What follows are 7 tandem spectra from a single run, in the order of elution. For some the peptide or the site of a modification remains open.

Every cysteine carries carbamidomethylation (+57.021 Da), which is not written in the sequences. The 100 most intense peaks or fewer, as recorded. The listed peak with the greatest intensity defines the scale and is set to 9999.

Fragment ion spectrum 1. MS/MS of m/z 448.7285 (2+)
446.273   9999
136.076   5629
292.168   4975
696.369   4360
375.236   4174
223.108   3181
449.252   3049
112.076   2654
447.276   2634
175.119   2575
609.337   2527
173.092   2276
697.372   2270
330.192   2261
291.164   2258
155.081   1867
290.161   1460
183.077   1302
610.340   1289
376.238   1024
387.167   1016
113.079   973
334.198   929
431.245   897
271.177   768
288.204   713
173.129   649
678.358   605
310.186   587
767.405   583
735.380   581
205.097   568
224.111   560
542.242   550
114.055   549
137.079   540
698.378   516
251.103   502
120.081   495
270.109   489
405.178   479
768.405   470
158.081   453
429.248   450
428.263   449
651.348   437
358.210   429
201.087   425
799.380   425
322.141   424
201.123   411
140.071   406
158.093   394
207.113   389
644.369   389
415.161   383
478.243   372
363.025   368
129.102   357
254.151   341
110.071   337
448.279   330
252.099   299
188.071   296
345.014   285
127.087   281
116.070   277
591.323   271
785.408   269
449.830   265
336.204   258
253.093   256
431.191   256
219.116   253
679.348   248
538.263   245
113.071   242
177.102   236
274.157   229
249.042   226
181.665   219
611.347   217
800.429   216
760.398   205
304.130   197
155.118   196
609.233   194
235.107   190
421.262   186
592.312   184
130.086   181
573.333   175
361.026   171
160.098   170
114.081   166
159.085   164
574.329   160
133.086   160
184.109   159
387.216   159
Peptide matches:
1) EASYASLR, near certain
Modified residues: none
Error: +2.8 ppm
Share of listed intensity explained: 59%
Precursor neutral mass: 895.442 Da
Fragment matches: y1 175.119; y2 288.204; y3 375.236; y4 446.273; y5 609.337; y6 696.369; y7 767.405; b2 201.087; y1-NH3 158.093; y2-NH3 271.177; y3-NH3 358.210; y4-H2O 428.263; y4-NH3 429.248; y5-H2O 591.323; y5-NH3 592.312; y6-H2O 678.358; y6-NH3 679.348; b2-H2O 183.077; b3-H2O 270.109; a2 173.092; internal-SL-CO 173.129; internal-SL 201.123; internal-YA-CO 207.113; internal-SY-CO 223.108; internal-YA 235.107; internal-SY 251.103; internal-ASY-H2O 304.130; internal-ASY 322.141; Imm-Y 136.076; Imm-Y M+1 137.079; internal-SY-CO M+1 224.111; y3 M+1 376.238; y4 M+1 447.276; y4 M+2 448.279; y5 M+1 610.340; y5 M+2 611.347; y6 M+1 697.372; y6 M+2 698.378; y7 M+1 768.405

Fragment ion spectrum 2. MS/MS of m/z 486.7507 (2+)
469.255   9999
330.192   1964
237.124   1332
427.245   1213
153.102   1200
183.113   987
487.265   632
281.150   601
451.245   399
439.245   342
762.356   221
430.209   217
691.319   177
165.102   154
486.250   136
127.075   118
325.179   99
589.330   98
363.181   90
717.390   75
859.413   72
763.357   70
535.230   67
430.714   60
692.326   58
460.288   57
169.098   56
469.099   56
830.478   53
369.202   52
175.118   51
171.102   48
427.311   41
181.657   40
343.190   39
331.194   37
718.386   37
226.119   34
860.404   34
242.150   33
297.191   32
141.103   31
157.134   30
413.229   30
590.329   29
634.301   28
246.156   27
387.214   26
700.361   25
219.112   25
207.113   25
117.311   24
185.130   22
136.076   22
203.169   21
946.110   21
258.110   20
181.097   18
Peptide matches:
1) IPAGVGDGMR, very likely
Modified residues: none
Error: +1.0 ppm
Share of listed intensity explained: 5%
Precursor neutral mass: 971.487 Da
Fragment matches: y1 175.118; y3 363.181; y5 535.230; y6 634.301; y7 691.319; y8 762.356; y9 859.413; y9^2 430.209; y9^2 M+1 430.714; y7 M+1 692.326; y8 M+1 763.357
Another precursor seems to contribute: AALQETIAR, 2+, precursor 486.78. Ions: y2 246.156; y4 460.288; y5 589.330; y6 717.390; y7 830.478

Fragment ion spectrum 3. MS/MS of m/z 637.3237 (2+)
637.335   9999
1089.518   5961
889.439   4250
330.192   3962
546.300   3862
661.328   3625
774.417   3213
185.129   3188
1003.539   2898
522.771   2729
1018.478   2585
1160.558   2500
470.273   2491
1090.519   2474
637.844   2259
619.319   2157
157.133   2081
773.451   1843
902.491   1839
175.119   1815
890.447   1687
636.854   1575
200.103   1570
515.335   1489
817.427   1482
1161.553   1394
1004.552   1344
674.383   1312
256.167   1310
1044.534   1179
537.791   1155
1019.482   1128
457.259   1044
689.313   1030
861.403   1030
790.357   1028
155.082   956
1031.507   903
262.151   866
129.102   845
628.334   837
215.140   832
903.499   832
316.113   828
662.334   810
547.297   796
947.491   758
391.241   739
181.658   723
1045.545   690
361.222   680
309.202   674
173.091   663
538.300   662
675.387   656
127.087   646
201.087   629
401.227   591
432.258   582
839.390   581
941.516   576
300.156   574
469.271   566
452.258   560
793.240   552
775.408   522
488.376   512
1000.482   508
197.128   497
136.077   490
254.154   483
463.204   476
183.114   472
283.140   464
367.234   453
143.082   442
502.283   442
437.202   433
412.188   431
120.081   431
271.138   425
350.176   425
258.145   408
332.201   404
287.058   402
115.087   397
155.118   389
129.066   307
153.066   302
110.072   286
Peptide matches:
1) IAAEDLDGQVSR, near certain
Modified residues: none
Error: +1.5 ppm
Share of listed intensity explained: 38%
Precursor neutral mass: 1272.633 Da
Fragment matches: y1 175.119; y2 262.151; y3 361.222; y5 546.300; y6 661.328; y7 774.417; y8 889.439; y9 1018.478; y10 1089.518; y11 1160.558; b2 185.129; b3 256.167; a2 157.133; internal-AED 316.113; y6 M+1 662.334; y8 M+1 890.447; y9 M+1 1019.482; y10 M+1 1090.519; y11 M+1 1161.553
Another precursor seems to contribute: AGAATEVELKER, 2+, precursor 637.34. Ions: b2 129.066; b3 200.103; b4 271.138; y3 432.258; y5 674.383; y6 773.451; y7 902.491; y8 1003.539

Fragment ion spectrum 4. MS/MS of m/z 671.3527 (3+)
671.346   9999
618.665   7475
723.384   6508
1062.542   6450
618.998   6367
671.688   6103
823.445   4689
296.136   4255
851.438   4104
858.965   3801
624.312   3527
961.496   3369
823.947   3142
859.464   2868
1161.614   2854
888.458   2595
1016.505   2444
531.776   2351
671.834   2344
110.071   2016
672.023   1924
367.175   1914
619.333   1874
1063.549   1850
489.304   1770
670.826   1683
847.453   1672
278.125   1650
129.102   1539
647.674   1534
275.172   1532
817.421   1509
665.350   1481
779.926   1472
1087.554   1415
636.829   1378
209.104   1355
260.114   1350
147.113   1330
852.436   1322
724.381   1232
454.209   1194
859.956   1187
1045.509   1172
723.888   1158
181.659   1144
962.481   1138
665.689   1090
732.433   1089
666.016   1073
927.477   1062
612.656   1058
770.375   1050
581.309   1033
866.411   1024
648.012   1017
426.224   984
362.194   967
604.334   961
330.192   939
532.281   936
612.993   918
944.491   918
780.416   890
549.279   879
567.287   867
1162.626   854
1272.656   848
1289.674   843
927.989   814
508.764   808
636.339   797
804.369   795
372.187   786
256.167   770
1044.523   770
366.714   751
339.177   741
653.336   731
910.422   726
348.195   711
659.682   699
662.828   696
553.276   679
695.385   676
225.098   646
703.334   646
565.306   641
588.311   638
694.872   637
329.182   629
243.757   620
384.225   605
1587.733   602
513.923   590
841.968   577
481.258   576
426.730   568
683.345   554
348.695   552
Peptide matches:
1) ASHASLGVQVTNDKDTLGAK, near certain
Modified residues: none
Error: +1.4 ppm
Share of listed intensity explained: 67%
Precursor neutral mass: 2011.036 Da
Fragment matches: y1 147.113; y3 275.172; y5 489.304; y6 604.334; y7 732.433; y7^2 366.714; y8 847.453; y9 961.496; y9^2 481.258; y10 1062.542; y10^2 531.776; y11 1161.614; y11^2 581.309; y12 1289.674; y13^2 694.872; y15^2 779.926; y16^2 823.445; y17^2 858.965; y18^2 927.477; y18^3 618.665; y19^3 647.674; b3 296.136; b4 367.175; b5 454.209; b6 567.287; b7 624.312; b8 723.384; b8^2 362.194; b9 851.438; b9^2 426.224; y1-H2O 129.102; y10-H2O 1044.523; y10-NH3 1045.509; y12-NH3 1272.656; y12-H2O^2 636.339; y12-NH3^2 636.829; y19-NH3^2 962.481; b3-H2O 278.125; b6-H2O 549.279; a4 339.177; a8 695.385; precursor-H2O^3 665.350; internal-HA 209.104; internal-SH 225.098; internal-QVT 329.182; internal-GVQV 384.225; Imm-H 110.071; b9^2 M+1 426.730; y10^2 M+1 532.281; y18^3 M+1 618.998; y18^3 M+2 619.333; y19^3 M+1 648.012; precursor-H2O^3 M+1 665.689; b8 M+1 724.381; y16^2 M+1 823.947; b9 M+1 852.436; y17^2 M+1 859.464; y10 M+1 1063.549; y11 M+1 1162.626
Another precursor seems to contribute: AAIAQATQAAEAAR, 2+, precursor 671.86. Ions: b3 256.167; y6 588.311; y8 817.421; y9 888.458; y11 1087.554

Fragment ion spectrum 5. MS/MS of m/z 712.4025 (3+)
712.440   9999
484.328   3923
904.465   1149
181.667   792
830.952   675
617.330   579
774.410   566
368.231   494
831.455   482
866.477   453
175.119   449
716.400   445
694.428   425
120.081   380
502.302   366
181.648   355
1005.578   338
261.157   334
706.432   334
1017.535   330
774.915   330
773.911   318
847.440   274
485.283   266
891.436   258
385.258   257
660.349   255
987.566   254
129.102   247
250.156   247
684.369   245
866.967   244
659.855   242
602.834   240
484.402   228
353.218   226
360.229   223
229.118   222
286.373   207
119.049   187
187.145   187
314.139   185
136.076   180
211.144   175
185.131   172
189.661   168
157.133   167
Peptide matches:
1) GVSIVHLPTTLLGMVDAAVGGK, very likely
Modified residues: none
Error: +1.7 ppm
Share of listed intensity explained: 18%
Precursor neutral mass: 2134.186 Da
Fragment matches: y3 261.157; y4 360.229; y6 502.302; y7 617.330; y8 716.400; y9 847.440; y10 904.465; y11 1017.535; b7 706.432; b10 1005.578; y6-NH3 485.283; b10-H2O 987.566; a2 129.102

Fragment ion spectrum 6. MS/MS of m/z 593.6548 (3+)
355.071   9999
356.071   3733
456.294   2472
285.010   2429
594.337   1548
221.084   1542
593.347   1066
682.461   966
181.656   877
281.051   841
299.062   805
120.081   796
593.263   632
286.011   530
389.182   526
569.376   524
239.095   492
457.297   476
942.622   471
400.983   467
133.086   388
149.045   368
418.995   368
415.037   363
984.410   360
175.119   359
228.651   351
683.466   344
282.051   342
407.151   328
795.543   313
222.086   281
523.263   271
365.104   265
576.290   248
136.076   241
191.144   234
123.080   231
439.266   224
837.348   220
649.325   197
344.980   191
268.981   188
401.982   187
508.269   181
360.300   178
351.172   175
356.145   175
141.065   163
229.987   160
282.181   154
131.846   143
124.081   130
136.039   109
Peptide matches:
1) ADFDPYQFLLIPLAR, very likely
Modified residues: none
Error: +1.3 ppm
Share of listed intensity explained: 22%
Precursor neutral mass: 1777.943 Da
Fragment matches: y1 175.119; y4 456.294; y4^2 228.651; y5 569.376; y6 682.461; y7 795.543; y8 942.622; b7 837.348; b8 984.410; y4-NH3 439.266; internal-PLA 282.181; internal-PYQ 389.182; Imm-F 120.081; Imm-Y 136.076; y4 M+1 457.297; y6 M+1 683.466

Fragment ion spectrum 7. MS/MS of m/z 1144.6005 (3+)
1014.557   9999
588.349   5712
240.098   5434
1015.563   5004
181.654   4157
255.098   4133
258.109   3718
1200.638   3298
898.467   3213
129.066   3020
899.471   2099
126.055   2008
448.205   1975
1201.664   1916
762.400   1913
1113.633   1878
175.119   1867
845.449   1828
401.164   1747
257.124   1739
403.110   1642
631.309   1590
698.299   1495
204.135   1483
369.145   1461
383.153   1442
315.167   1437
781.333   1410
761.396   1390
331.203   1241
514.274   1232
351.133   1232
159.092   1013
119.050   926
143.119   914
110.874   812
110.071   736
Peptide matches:
1) DGDDLTVTVPVSFTELALGSTLSVPTLDGTVGVR, toss-up
Precursor neutral mass: 3430.780 Da
Fragment matches: y1 175.119; y3 331.203; y6 588.349; y10 1014.557; y11 1113.633; y12 1200.638; b4 403.110; y24-NH3^2 1201.664; b7-H2O 698.299; internal-GTVG 315.167; internal-GDDL 401.164; y10 M+1 1015.563

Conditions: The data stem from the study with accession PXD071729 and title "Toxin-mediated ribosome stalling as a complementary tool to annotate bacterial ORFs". Sample source (organism): Mycobacterium tuberculosis H37Rv. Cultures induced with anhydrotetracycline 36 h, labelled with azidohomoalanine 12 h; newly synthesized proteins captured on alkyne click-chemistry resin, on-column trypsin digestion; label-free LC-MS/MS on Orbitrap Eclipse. Proteins were cut into peptides with trypsin. Acquisition instrument: Orbitrap Eclipse.